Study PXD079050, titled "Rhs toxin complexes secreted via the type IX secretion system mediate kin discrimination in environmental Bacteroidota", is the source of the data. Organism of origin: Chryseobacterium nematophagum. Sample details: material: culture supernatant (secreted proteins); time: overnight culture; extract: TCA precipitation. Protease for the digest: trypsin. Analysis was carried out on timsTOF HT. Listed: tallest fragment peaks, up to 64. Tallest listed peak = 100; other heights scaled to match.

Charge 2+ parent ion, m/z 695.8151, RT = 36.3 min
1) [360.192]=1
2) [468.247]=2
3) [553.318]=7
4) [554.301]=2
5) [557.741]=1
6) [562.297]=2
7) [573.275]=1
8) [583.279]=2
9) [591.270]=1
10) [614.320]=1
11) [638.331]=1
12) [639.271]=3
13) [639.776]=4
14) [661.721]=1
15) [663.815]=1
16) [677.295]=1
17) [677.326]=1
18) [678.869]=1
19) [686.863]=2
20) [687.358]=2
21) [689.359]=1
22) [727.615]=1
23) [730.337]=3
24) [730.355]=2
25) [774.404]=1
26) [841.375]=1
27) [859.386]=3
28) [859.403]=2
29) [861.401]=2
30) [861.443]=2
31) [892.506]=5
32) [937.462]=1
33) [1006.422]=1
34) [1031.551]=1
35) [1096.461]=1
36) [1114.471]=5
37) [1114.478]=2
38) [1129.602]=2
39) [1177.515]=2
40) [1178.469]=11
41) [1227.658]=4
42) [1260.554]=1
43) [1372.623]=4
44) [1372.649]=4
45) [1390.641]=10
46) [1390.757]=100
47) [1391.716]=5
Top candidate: LVN(deam)GM(ox)EFDSSFK
Assignment confidence: fairly confident, 85%
Calculated mass: 1389.6122 Da
Intensity explained: 17%
Cleavages seen: 7 of 11
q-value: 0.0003
Organism: Chryseobacterium nematophagum
Order not fixed by the main ion series: N3-G4, S9-K12
Fragment matches: 468.25 is y4, 583.28 is y5, 730.34 is y6, 859.39 is y7, 1006.42 is y8, 1178.47 is y10, 639.27 is y11++, 841.38 is y7-H2O, 1114.47 is y10-CH4SO, 663.82 is p-CH4SO++, 639.78 is y11++ 13C